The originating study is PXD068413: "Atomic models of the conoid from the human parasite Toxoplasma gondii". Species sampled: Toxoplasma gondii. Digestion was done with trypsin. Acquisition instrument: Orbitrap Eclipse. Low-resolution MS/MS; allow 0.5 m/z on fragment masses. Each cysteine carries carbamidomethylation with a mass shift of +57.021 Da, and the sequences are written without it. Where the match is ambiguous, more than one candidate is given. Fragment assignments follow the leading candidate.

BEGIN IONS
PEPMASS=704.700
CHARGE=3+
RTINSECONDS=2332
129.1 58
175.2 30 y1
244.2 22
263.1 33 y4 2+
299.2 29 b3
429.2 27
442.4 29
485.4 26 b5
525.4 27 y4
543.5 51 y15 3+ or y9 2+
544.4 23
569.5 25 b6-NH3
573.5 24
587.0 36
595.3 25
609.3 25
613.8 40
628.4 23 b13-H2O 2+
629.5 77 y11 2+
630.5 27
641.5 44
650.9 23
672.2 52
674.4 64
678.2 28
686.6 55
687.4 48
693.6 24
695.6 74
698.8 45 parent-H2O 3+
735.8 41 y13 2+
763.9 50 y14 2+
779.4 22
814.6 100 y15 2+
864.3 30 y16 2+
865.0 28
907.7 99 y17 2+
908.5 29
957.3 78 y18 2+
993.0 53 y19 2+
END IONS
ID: KAVSVTGPN(deam)GDFVQGEPRPR
Conf.: good, 90%
Runners-up: -
Modifications: deamidation on N9
Molecular formula: C91H146N28O30
Monoisotopic mass: 2111.0760 Da
Backbone bonds with an ion: 10 of 19
Source protein: Cold-shock DNA-binding domain-containing protein (TGME49_320600, S8GSM3)
Protein's organism: Toxoplasma gondii
Precursor neutral mass: 2111.078 Da
Stretches of unproven order: P8-N9, G10-E16, P17-P19